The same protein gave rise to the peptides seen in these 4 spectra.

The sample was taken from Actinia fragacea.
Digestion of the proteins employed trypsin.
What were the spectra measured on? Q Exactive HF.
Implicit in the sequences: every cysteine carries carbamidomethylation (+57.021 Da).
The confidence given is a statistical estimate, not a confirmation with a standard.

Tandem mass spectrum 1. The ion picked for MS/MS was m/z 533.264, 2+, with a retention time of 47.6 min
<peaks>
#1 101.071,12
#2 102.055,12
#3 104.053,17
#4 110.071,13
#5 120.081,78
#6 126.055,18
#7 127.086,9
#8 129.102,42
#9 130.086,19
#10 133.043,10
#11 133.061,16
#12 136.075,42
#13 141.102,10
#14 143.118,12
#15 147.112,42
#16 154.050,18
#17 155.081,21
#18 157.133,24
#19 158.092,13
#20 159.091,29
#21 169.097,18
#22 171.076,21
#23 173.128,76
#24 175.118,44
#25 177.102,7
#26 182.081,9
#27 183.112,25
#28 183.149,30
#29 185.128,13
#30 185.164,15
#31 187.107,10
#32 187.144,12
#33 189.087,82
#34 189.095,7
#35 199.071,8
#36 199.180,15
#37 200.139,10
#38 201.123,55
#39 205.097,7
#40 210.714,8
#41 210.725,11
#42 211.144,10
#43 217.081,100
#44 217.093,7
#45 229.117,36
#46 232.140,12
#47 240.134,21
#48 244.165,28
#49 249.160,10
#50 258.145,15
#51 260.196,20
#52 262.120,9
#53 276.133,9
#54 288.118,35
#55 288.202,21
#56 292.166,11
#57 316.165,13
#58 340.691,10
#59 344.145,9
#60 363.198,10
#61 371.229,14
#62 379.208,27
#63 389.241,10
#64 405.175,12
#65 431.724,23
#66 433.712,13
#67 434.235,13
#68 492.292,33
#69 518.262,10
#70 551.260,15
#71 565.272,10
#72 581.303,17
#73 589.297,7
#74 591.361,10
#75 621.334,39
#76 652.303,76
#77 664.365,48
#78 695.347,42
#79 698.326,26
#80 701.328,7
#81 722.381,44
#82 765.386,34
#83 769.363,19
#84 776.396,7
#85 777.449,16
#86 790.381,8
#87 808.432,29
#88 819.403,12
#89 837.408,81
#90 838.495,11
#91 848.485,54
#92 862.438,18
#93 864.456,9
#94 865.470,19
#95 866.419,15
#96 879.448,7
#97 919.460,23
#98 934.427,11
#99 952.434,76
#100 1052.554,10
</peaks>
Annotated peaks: 175.118 y1 +R; 232.140 y2 +G; 379.208 y3 +F; 492.292 y4 +L; 621.334 y5 +E; 722.381 y6 +T; 837.408 y7 +D; 952.434 y8 +D; 229.117 b2 +LD; 344.145 b3 +D; 158.092 y1-17; 819.403 y7-18; 934.427 y8-18; 201.123 a2; 102.055 imm E; 120.081 imm F
Potential peptides:
1. LDDTELFGR (0.99)
Probable co-eluting peptide: SEALFQELK, charge 2, m/z 532.79; its peaks: 147.112 y1; 217.081 b2; 260.196 y2; 288.118 b3; 389.241 y3; 664.365 y5; 777.449 y6; 848.485 y7

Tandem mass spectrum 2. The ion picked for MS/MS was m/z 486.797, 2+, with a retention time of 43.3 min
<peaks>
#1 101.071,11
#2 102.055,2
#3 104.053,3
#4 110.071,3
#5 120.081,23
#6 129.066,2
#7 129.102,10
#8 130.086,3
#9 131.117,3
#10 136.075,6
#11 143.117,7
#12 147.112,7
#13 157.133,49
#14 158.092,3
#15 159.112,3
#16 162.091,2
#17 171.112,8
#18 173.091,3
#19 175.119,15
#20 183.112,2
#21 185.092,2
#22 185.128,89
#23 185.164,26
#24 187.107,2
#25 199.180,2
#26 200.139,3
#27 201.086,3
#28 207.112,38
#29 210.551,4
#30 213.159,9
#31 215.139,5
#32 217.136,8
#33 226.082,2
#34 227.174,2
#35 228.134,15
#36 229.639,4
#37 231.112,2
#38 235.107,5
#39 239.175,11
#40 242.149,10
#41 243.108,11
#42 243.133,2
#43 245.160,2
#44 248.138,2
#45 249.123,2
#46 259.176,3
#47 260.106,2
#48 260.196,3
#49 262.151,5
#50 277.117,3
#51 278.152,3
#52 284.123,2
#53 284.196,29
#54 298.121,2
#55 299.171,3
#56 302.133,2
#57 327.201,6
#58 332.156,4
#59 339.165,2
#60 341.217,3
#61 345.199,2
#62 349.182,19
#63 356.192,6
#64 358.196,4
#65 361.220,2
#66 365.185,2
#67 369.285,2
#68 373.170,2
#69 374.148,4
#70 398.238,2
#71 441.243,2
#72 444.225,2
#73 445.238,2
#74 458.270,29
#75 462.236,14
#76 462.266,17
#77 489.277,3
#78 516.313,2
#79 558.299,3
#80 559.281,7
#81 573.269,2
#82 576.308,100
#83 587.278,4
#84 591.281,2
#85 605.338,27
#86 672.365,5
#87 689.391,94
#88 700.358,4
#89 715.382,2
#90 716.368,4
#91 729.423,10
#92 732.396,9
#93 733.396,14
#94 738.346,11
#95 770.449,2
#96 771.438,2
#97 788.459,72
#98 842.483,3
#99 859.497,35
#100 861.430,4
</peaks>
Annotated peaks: 175.119 y1 +R; 262.151 y2 +S; 349.182 y3 +S; 462.266 y4 +L; 576.308 y5 +N; 689.391 y6 +I; 345.199 y6^2; 788.459 y7 +V; 859.497 y8 +A; 185.128 b2 +LA; 284.196 b3 +V; 158.092 y1-17; 332.156 y3-17; 445.238 y4-17; 558.299 y5-18; 559.281 y5-17; 672.365 y6-17; 770.449 y7-18; 771.438 y7-17; 157.133 a2; 143.117 int. AV-28; 171.112 int. AV; 185.164 int. VI-28; 200.139 int. IN-28; 213.159 int. VI; 228.134 int. IN; 327.201 int. VIN; 341.217 int. INL; 398.238 int. AVIN
Potential peptides:
1. LAVINLSSR (0.99)
Probable co-eluting peptide: AGLQFPVSR, charge 2, m/z 487.78; its peaks: 129.066 b2; 242.149 b3; 361.220 y3; 458.270 y4; 605.338 y5; 733.396 y6

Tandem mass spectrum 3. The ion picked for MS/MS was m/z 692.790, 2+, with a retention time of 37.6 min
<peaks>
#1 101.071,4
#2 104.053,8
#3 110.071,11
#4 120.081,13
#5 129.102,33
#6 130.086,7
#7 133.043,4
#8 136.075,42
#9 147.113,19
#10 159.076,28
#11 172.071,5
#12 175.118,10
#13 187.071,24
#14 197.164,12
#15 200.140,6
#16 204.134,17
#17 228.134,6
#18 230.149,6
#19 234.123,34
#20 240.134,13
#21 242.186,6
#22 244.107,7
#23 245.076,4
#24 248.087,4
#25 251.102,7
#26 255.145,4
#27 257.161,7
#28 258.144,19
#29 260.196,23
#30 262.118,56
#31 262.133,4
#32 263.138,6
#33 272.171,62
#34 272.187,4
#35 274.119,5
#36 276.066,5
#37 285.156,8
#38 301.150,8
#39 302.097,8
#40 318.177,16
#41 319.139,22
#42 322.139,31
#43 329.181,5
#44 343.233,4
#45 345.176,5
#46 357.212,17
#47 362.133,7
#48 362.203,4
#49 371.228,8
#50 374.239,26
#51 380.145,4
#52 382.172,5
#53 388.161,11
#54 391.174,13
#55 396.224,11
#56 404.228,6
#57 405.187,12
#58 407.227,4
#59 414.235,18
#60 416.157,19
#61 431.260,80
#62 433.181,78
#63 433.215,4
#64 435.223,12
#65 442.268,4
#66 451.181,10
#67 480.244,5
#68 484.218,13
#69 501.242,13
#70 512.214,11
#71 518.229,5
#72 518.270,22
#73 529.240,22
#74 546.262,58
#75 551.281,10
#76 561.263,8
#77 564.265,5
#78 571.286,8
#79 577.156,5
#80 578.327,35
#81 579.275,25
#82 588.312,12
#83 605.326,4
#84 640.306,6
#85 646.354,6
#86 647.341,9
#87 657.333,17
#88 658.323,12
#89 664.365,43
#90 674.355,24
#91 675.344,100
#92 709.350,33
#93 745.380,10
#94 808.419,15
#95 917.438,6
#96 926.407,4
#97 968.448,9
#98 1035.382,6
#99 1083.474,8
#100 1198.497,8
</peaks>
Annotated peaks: 147.113 y1 +K; 204.134 y2 +G; 318.177 y3 +N; 431.260 y4 +L; 709.350 y6 +YD; 808.419 y7 +V; 968.448 y8 +C; 1083.474 y9 +D; 1198.497 y10 +D; 187.071 b2 +DA; 302.097 b3 +D; 577.156 b5 +DC; 129.102 y1-18; 130.086 y1-17; 301.150 y3-17; 414.235 y4-17; 159.076 a2; 285.156 int. LNG; 133.043 imm C(cam); 136.075 imm Y
Potential peptides:
1. DADDCVYDLNGK (0.99)

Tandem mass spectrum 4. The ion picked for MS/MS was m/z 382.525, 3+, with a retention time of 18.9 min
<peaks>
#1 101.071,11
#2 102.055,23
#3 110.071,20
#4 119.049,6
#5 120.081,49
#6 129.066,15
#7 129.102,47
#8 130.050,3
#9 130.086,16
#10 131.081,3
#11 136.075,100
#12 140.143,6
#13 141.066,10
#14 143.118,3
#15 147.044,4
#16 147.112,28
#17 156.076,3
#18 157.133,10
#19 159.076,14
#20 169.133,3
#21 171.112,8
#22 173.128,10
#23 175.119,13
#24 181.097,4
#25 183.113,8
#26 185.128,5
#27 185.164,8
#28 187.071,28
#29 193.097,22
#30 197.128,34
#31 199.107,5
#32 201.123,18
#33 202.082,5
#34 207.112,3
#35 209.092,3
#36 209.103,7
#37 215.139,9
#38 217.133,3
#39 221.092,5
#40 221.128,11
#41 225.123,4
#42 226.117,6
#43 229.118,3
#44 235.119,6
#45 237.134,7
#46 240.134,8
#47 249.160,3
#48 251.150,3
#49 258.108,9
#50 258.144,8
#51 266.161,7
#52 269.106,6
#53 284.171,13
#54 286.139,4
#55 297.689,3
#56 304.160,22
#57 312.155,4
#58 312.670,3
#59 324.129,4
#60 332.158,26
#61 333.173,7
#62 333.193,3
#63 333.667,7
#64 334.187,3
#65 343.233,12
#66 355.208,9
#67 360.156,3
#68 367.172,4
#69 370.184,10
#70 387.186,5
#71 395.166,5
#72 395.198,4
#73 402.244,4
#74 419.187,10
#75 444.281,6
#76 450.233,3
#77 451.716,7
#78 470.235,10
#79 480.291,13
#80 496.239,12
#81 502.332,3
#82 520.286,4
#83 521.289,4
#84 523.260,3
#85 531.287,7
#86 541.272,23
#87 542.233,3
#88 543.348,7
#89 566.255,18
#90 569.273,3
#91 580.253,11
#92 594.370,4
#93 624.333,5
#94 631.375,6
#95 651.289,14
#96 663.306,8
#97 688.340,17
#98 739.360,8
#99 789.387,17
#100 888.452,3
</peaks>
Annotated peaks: 147.112 y1 +K; 284.171 y2 +H; 355.208 y3 +A; 470.235 y4 +D; 541.272 y5 +A; 688.340 y6 +F; 789.387 y7 +T; 395.198 y7^2; 888.452 y8 +V; 129.066 b2 +AG; 258.108 b3 +E; 129.102 y1-18; 130.086 y1-17; 266.161 y2-18; 523.260 y5-18; 101.071 a2; 286.139 int. GEV; 324.129 int. DAH; 387.186 int. GEVT; 395.166 int. ADAH; 102.055 imm E; 110.071 imm H; 120.081 imm F
Potential peptides:
1. AGEVTFADAHK (0.99)

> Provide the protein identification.
Serine/arginine-rich splicing factor 5-like (LOC116291321, A0A6P8HF34, Actinia tenebrosa).

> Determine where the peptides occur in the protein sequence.
DADDCVYDLNGK (51-62), LAVINLSSR (112-120), AGEVTFADAHK (133-143), LDDTELFGR (166-174).

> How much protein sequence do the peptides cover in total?
Of the 324 residues in the protein, the peptides cover 41, or 13%.